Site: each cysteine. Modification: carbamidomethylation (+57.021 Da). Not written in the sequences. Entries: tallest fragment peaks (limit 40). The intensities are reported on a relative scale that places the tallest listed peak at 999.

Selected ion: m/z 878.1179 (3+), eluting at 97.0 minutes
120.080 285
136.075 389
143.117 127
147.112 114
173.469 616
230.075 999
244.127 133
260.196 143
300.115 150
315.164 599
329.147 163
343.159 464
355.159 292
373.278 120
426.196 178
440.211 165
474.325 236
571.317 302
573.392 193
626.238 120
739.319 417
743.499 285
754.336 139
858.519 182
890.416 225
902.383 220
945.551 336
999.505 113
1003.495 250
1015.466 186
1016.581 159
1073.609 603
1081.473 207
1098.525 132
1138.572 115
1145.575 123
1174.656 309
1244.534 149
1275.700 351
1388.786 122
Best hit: DGGIPSDPDNIYLTTGASDGIVTILK (very strong)
Modifications: none | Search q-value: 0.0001 | Measured neutral mass: 2631.332 Da
Annotation:
120.080 285 unassigned
136.075 389 Y immonium
143.117 127 unassigned
147.112 114 y1
173.469 616 unassigned
230.075 999 b3
244.127 133 unassigned
260.196 143 y2
300.115 150 internal PSD
315.164 599 a4
329.147 163 unassigned
343.159 464 b4
355.159 292 unassigned
373.278 120 y3
426.196 178 unassigned
440.211 165 b5
474.325 236 y4
571.317 302 unassigned
573.392 193 y5
626.238 120 internal PSDPDN
739.319 417 b8
743.499 285 y7
754.336 139 unassigned
858.519 182 y8
890.416 225 unassigned
902.383 220 unassigned
945.551 336 y9
999.505 113 unassigned
1003.495 250 unassigned
1015.466 186 unassigned
1016.581 159 y10
1073.609 603 y11
1081.473 207 b11
1098.525 132 unassigned
1138.572 115 unassigned
1145.575 123 y22 2+
1174.656 309 y12
1244.534 149 b12
1275.700 351 y13
1388.786 122 y14

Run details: The specimen is from Labeo rohita. The peptides come from proteins digested with trypsin. Instrument: Orbitrap Fusion, HCD.